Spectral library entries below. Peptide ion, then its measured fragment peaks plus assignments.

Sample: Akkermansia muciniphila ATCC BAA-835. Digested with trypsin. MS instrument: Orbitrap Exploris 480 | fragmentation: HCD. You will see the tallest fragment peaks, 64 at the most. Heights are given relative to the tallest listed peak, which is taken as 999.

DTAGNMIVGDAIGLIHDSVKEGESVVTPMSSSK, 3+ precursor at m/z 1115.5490
129.102 107 y1-H2O
189.089 49 a2
199.071 95 b2-H2O
217.082 68 b2
243.111 64 internal AGN
270.108 106 b3-H2O
303.115 54 internal GNM
345.141 70 b4
408.209 74 y4
414.166 49
442.154 125 b5-NH3
459.180 181 b5
497.205 61
514.226 127
555.197 59
572.208 96 b6-H2O
573.197 219 b6-NH3
574.210 58
590.223 455 b6
636.302 465 y6
658.286 103
668.278 50
685.294 115 b7-H2O
686.282 215 b7-NH3
687.303 62
703.306 238 b7
733.366 70 y14^2
737.349 309 y7
784.381 49 b8-H2O
785.346 114 b8-NH3
787.398 63
802.379 104 b8
836.422 148 y8
952.458 164 y18^2
953.479 59
1009.007 127 y19^2
1020.199 51
1022.523 108 y10
1023.545 63
1043.533 51 y31^3
1094.057 317 y21^2
1095.029 115
1109.573 57
1109.902 127
1150.602 109 y22^2
1186.116 190 y23^2
1208.586 126 y12
1243.637 121 y24^2
1263.163 63
1263.636 106 y25-NH3^2
1272.165 945
1273.614 178
1312.643 82
1313.192 75
1321.701 999
1326.694 51
1337.646 107 y13
1378.249 464
1443.767 144
1500.784 46 y29^2
1529.280 51 y30^2
1529.799 152
1564.823 45
1652.865 47
Assignment confidence: 99%

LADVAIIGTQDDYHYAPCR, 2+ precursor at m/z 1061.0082
117.896 59
157.134 55 a2
175.120 69 y1
185.129 112 b2
187.107 64 internal DV-CO
215.102 40 internal DV
284.197 97 internal VAI
286.139 193 internal ADV
298.212 68 internal AII
300.155 439 b3
357.177 276 internal ADVA
371.186 71
371.229 157 a4
375.180 305 y3
397.280 50 internal VAII
399.224 315 b4
413.242 58
425.244 64
428.286 36
442.267 210 a5
446.218 289 y4
452.248 38 b5-H2O
466.269 41
467.282 38
470.261 837 b5
484.274 92
512.308 107
538.324 99
555.348 105 a6
565.335 39 b6-H2O
583.345 481 b6
597.362 37
609.281 177 y5
640.362 45
696.431 52 b7
713.298 52 y12^2
746.338 126 y6
769.841 109 y13^2
826.381 51 y14^2
826.884 70 y14^2 13C
861.902 51 y15^2
909.406 236 y7
911.938 43
1016.956 45
1024.432 159 y8
1038.959 35
1040.234 48
1043.512 35
1052.023 177
1055.522 55
1139.446 105
1267.519 145 y10
1368.563 208 y11
1407.588 63 y12-H2O
1408.570 85 y12-NH3
1425.587 999 y12
1520.666 36 y13-H2O
1521.659 51 y13-NH3
1538.668 560 y13
1651.760 160 y14
1652.742 139
1722.804 108 y15
1723.785 98
1747.850 46
Assignment confidence: 99%